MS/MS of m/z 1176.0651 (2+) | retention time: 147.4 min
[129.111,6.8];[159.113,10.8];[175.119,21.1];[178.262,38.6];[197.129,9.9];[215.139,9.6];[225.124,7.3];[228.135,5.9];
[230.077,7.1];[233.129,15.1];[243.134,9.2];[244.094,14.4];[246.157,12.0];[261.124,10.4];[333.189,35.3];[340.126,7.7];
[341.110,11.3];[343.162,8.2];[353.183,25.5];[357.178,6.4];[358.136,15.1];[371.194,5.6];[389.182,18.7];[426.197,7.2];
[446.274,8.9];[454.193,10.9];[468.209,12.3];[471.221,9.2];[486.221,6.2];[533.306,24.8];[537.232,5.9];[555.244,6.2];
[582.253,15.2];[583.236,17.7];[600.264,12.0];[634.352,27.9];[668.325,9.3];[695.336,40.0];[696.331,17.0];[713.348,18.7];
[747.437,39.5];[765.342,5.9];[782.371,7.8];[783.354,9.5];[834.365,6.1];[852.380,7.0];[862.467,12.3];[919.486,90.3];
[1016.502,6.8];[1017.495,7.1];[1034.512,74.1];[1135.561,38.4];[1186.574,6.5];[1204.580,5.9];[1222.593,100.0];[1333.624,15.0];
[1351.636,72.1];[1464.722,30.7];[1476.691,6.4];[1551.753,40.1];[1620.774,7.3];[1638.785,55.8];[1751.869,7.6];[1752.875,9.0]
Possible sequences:
- ELQDNLSSLESTN[+0.9840]GDITSLSAR [almost certain]
Modified residues: deamidation on N13
Elemental formula: C95H159N27O42
Calculated monoisotopic mass: 2350.1136 Da
Bonds covered: 20 of 21
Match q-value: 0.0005
Neutral mass: 2350.116 Da
Fragment annotation: {"y1": 175.119, "a2": 215.139, "b2-H2O": 225.124, "internal-NL": 228.135, "internal-DN": 230.077, "b2": 243.134, "internal-QD": 244.094, "y2": 246.157, "y3": 333.189, "internal-DNL": 343.162, "b3-H2O": 353.183, "internal-LQD": 357.178, "internal-QDN": 358.136, "b3": 371.194, "y4": 446.274, "b4-H2O": 468.209, "internal-LQDN": 471.221, "b4": 486.221, "y5": 533.306, "b5-H2O": 582.253, "b5-NH3": 583.236, "b5": 600.264, "y6": 634.352, "b6-H2O": 695.336, "b6": 713.348, "y7": 747.437, "b7-H2O": 782.371, "b7-NH3": 783.354, "y8": 862.467, "y9": 919.486, "y10-H2O": 1016.502, "y10-NH3": 1017.495, "y10": 1034.512, "y11": 1135.561, "y12-H2O": 1204.580, "y12": 1222.593, "y13-H2O": 1333.624, "y13": 1351.636, "y14": 1464.722, "y15": 1551.753, "y16-H2O": 1620.774, "y16": 1638.785, "y17": 1751.869, "y17 13C": 1752.875}

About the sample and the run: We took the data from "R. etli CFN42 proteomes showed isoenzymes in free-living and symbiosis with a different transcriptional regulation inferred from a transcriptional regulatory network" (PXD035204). In terms of species, the sample is from Rhizobium etli CFN 42. Conditions of this sample: strain: CFN42; material: free-living cells; setting: free-living culture; time: 6 h growth; medium: minimal medium with ammonium chloride and succinate. Protein digestion was performed with trypsin. The mass spectrometer used was LTQ, with HCD as the fragmentation method.